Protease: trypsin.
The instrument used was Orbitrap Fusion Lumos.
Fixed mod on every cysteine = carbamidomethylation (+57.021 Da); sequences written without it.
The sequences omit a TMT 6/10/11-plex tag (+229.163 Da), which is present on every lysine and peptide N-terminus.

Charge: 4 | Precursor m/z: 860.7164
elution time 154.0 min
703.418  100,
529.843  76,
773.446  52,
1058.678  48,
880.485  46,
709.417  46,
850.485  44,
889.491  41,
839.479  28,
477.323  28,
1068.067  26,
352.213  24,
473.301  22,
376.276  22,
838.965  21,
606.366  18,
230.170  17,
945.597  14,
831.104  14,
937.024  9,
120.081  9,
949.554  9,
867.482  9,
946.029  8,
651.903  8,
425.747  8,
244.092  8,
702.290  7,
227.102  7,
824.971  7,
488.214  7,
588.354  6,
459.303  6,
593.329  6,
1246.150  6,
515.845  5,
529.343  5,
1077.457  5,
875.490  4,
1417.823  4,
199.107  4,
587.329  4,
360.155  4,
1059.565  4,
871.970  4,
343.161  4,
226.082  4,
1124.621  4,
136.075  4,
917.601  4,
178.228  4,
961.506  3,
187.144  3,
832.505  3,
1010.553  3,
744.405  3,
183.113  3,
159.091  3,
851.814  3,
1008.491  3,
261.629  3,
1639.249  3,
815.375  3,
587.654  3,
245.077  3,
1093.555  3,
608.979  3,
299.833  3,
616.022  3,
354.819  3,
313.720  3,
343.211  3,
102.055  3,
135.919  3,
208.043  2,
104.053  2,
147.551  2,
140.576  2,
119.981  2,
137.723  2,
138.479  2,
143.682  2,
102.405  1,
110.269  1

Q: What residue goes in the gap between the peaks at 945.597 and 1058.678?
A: Gap 113.081: leucine or isoleucine (L/I), residue mass 113.084.

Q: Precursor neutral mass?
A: 3438.836 Da, from (m/z − 1.00728) × 4.

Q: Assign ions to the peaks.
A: immonium E = 102.06, immonium M = 104.05, immonium F = 120.08, internal PE-CO = 199.11, internal PE = 227.10, whole tag = 230.17, internal DQ = 244.09, internal ED = 245.08, internal DLN = 343.16, y4-H2O++ = 343.21, y4++ = 352.21, internal PFD = 360.16, y1+ = 376.28, y5++ = 425.75, b4++ = 473.30, y2+ = 477.32, internal PFDQ = 488.21, b5++ = 529.84, y3-H2O+ = 588.35, y3+ = 606.37, b7++ = 651.90, y4+ = 703.42, b8++ = 709.42, b9++ = 773.45, b3+ = 832.51, b10++ = 838.97, y5+ = 850.49, b11-H2O++ = 880.49, b11++ = 889.49, a4+ = 917.60, b12-H2O++ = 937.02, b4+ = 945.60, b12++ = 946.03, y6+ = 949.55, b13++ = 1010.55, b5+ = 1058.68, b14++ = 1068.07, b17++ = 1246.15, b8+ = 1417.82

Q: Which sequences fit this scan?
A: MKNIIPFDQMTIEDLNEVFPETK
Chance of being right: 99%

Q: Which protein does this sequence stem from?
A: ATP synthase subunit d, mitochondrial (ATP5PD, A0ABI8AKQ6), residues 170 to 192.

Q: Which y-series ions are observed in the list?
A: y1, y2, y3, y4, y5 and y6.

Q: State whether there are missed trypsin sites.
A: The chain stayed uncut after K2, which makes 1.